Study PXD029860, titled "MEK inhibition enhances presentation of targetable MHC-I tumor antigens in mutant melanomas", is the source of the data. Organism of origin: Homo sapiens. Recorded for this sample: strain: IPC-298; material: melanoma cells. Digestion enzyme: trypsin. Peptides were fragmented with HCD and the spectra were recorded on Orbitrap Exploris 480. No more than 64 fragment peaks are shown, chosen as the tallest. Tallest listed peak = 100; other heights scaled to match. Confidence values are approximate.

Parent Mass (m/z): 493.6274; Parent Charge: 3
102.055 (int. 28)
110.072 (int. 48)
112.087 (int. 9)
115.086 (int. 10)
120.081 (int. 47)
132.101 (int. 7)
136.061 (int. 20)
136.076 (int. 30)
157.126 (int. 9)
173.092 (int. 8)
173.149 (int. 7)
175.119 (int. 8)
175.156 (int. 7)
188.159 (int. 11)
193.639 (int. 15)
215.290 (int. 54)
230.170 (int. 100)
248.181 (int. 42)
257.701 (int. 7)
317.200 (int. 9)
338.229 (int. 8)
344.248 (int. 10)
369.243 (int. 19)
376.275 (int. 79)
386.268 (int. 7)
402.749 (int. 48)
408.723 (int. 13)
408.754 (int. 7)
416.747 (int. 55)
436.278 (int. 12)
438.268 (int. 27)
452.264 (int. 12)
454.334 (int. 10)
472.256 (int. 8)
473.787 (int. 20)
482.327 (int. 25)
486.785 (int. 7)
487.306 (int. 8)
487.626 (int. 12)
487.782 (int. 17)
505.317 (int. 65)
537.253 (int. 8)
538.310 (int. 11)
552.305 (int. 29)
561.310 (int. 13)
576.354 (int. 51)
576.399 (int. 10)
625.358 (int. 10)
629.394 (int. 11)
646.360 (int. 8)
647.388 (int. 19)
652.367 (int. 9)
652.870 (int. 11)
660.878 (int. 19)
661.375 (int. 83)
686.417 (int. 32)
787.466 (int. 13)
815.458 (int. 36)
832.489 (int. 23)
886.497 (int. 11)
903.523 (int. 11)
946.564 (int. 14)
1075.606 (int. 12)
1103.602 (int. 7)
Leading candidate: [TMT6plex]-RIFGEAAEK[TMT6plex] 0.99
Chemical formula: C61[13C]8H113N15[15N]2O18; Calculated monoisotopic mass: 1477.8659 Da; Share of listed intensity explained: 52%; Backbone bonds with an ion: 5 of 8; Specificity: one end was not made by the enzyme; Order taken from the database: I2-E5
Fragment ions:
376.275: y1 +K[TMT6plex]
505.317: y2 +E
576.354: y3 +A
647.388: y4 +A
386.268: b1 +[TMT6plex]-R
193.639: b1^2
832.489: b5
416.747: b5^2
903.523: b6 +A
452.264: b6^2
487.782: b7^2 +A
1103.602: b8 +E
552.305: b8^2
487.306: y2-H2O
1075.606: y8-H2O
482.327: b2-NH3
629.394: b3-NH3
686.417: b4-NH3
815.458: b5-NH3
886.497: b6-NH3
487.626: parent-H2O^3
102.055: imm E
112.087: imm R-NH3
120.081: imm F
230.170: tag ion